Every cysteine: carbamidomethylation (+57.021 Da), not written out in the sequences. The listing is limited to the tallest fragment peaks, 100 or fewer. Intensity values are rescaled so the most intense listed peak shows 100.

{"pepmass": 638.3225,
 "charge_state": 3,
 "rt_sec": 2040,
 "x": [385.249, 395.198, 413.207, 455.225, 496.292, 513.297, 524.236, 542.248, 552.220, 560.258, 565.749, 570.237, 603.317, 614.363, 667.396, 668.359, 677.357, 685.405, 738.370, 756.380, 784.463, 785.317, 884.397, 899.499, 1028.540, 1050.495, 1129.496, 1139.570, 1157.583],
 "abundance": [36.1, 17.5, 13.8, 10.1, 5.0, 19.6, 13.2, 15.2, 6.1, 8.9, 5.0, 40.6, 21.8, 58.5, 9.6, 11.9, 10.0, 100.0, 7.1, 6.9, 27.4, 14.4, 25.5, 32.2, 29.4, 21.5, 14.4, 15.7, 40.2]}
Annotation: 614.363 [y5] | 685.405 [y6 +A] | 784.463 [y7 +V] | 899.499 [y8 +D] | 1028.540 [y9 +E] | 1157.583 [y10 +E] | 677.357 [y12^2 +PV] | 560.258 [b5] | 756.380 [b7 +PV] | 1129.496 [b10 +EED] | 496.292 [y4-NH3] | 667.396 [y6-H2O] | 1139.570 [y10-H2O] | 413.207 [b4-H2O] | 542.248 [b5-H2O] | 738.370 [b7-H2O]
Potential peptides:
1. ESITEPVEEDVATQPIR: high
Modifications: none; Chemical formula: C81H133N21O32; Theoretical neutral mass: 1911.9426 Da; Precursor error: +1.6 ppm; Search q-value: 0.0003; Order taken from the database: E1-E5, P6-V7, T13-R17

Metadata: Sample species: Arabidopsis thaliana. Protein digestion was performed with trypsin. The instrument was Q Exactive.